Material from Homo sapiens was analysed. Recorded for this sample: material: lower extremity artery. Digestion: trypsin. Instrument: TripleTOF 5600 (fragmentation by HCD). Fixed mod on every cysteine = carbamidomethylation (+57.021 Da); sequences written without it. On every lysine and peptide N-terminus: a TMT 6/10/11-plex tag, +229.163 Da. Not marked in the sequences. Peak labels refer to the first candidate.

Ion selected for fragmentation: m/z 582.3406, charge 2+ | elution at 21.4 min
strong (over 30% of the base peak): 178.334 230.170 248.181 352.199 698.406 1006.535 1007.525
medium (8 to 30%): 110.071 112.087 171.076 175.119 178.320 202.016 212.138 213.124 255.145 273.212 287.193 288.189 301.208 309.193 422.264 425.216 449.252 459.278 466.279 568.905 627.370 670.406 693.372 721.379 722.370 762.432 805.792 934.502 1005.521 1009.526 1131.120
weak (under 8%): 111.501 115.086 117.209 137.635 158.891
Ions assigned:
  175.119 y1 +R
  466.279 y4 +PPP
  762.432 y8
  301.208 b1 +A
  459.278 b3 +TG
  627.370 b5 +PA
  698.406 b6 +A
  255.145 y2-NH3
  352.199 y3-NH3
  449.252 y4-NH3
  273.212 a1
  670.406 a6
  112.087 imm R-NH3
  230.170 intact tag
Proposed sequence: ATGPAAPPPR
Chance of being right: 0.99
Modified residues: only the fixed ones
Calculated monoisotopic mass: 1162.6661 Da
Share of listed intensity explained: 44%
Backbone bonds with an ion: 6 of 9
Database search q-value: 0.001
Protein: Synemin (SYNM, O15061)
Precursor neutral mass: 1162.667 Da